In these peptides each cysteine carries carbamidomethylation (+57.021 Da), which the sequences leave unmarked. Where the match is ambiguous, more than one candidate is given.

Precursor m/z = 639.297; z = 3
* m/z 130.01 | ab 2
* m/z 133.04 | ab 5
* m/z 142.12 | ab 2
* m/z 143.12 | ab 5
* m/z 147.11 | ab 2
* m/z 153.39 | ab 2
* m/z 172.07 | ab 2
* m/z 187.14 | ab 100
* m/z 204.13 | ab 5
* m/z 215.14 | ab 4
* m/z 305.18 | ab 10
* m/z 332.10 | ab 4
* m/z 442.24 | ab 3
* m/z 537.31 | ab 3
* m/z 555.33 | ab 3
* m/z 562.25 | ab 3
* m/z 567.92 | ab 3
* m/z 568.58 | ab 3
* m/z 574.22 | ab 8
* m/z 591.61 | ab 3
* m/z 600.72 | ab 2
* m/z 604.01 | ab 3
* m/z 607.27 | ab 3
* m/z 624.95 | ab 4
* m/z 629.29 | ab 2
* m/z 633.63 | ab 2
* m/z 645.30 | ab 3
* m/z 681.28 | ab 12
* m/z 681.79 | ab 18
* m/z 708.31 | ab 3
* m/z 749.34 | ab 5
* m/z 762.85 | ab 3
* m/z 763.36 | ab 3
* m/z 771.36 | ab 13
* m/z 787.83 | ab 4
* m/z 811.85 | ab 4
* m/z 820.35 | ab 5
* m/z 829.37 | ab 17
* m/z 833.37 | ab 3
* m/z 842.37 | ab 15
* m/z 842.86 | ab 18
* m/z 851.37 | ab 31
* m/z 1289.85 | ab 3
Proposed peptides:
1. TICGNIPGFTFDIHTGK, carrying a calcium ion in place of two protons (+37.947 Da) at an undetermined site [90%]
Precursor neutral mass: 1914.869 Da
Peak assignments: immonium C(cam) = 133.04; y1 = 147.11; internal-GN = 172.07; a2 = 187.14; y2 = 204.13; b2 = 215.14; y3 = 305.18; internal-CGN = 332.10; y4 = 442.24; y5 = 555.33; y15+++ = 567.92; y11++ = 629.29; y14-NH3++ = 762.85; y14++ = 771.36; y15-H2O++ = 842.37; y15-NH3++ = 842.86; y15++ = 851.37

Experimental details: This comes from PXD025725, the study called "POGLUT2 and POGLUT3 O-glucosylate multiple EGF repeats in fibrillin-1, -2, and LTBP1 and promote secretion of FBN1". Material from Homo sapiens was analysed. Conditions of this sample: strain: HEK293T; material: recombinant protein purified from conditioned medium; genotype: wild type; protein: FBN2 C-terminal fragment. Protease for the digest: trypsin. Spectra were recorded on Q Exactive using HCD fragmentation.